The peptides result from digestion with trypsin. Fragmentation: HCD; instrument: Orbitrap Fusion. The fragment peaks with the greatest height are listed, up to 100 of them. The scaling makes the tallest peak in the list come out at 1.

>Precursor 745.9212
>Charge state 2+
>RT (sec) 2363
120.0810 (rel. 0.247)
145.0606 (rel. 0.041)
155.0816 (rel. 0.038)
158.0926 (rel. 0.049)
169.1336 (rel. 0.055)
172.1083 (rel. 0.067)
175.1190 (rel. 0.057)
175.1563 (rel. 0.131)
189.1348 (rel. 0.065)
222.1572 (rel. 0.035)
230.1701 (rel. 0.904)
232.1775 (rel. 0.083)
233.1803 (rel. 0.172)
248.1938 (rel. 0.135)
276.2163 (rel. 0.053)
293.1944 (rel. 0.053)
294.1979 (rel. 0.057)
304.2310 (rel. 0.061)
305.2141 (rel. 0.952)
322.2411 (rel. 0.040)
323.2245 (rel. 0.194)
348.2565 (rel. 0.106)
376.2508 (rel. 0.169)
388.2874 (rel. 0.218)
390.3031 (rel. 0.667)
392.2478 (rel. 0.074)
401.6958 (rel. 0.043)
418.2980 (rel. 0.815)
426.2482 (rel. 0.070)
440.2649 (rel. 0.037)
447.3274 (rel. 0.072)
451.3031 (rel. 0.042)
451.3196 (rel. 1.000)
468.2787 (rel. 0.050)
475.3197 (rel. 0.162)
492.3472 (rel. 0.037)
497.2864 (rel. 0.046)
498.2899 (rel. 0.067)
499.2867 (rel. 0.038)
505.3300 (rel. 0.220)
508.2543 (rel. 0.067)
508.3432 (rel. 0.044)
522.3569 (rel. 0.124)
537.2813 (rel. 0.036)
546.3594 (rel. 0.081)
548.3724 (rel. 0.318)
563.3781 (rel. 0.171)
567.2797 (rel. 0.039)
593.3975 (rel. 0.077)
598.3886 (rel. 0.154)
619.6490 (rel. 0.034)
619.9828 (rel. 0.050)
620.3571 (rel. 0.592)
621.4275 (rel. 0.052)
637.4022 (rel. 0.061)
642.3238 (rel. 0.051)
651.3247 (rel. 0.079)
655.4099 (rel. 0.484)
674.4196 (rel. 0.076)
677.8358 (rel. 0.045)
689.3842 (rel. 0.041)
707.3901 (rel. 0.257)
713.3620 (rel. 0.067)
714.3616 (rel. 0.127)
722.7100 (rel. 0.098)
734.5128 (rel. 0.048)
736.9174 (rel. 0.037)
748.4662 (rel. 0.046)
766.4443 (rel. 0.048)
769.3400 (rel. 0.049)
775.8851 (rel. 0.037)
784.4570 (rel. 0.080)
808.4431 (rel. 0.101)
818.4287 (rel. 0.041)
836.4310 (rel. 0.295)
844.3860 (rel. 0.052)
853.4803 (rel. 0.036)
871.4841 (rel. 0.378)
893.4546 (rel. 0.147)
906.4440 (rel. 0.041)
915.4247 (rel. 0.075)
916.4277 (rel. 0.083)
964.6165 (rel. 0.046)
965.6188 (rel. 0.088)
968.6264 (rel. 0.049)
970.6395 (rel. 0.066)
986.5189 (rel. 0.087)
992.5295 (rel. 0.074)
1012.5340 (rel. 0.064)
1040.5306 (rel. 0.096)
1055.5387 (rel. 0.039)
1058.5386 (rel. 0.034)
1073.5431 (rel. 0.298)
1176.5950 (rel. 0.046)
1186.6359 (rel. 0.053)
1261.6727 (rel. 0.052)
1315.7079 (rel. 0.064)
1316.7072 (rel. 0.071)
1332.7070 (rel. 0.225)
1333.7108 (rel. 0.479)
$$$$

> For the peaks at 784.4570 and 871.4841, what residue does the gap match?
A gap of 87.0271 fits serine (S), residue mass 87.0320.

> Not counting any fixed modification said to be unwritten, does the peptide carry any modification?
Yes: a TMTpro tag on the N-terminus and a TMTpro tag on K8.

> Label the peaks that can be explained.
y1 +K[TMTpro] at 451.32, y2 +F at 598.39, y3 +G at 655.41, y4 +E at 784.46, y5 +S at 871.48, y6 +D at 986.52, y7 +S at 1073.54, b1 +[TMTpro]-I at 418.30, b2 +S at 505.33, b3 +D at 620.36, b4 +S at 707.39, b5 +E at 836.43, b6 +G at 893.45, b7 +F at 1040.53, y3-H2O at 637.40, y4-H2O at 766.44, y5-H2O at 853.48, y7-H2O at 1055.54, b4-H2O at 689.38, b5-H2O at 818.43, a1 at 390.30, a7 at 1012.53, parent-H2O^2 at 736.92, F immonium at 120.08, intact tag at 305.21

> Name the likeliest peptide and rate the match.
[TMTpro]-ISDSEGFK[TMTpro]
Posterior probability: 99%

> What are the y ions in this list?
y1, y2, y3, y4, y5, y6 and y7.

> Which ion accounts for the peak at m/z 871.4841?
The identity of the m/z 871.4841 peak is y5: the last 5 residues (SEGFK), charge 1+.

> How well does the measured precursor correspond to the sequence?
Calculation gives m/z 745.9210, hence an error of +0.3 ppm.

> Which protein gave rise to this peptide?
Splicing factor proline and glutamine rich (Sfpq, A0ABZ3NND6), residues 285 to 292.